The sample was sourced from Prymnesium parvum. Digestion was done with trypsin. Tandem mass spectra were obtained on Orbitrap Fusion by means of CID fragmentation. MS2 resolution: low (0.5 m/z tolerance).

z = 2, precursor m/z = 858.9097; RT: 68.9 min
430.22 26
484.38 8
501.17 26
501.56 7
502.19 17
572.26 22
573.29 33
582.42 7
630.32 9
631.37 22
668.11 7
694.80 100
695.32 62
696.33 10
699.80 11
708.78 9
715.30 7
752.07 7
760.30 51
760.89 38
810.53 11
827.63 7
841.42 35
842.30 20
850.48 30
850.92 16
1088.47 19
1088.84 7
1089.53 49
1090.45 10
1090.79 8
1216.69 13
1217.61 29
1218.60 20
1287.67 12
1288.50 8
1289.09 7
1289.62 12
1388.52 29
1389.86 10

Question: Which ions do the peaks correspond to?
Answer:
  715.30 y7
  1088.47 y10
  827.63 y8-17
  430.22 b3 or y4
  484.38 b4-17 or y5-17
  501.17 b4 or y5
  1216.69 y11 or b10
  1287.67 y12 or b11

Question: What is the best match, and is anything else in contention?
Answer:
#1 WDQAKPFEVDAPEGK	0.99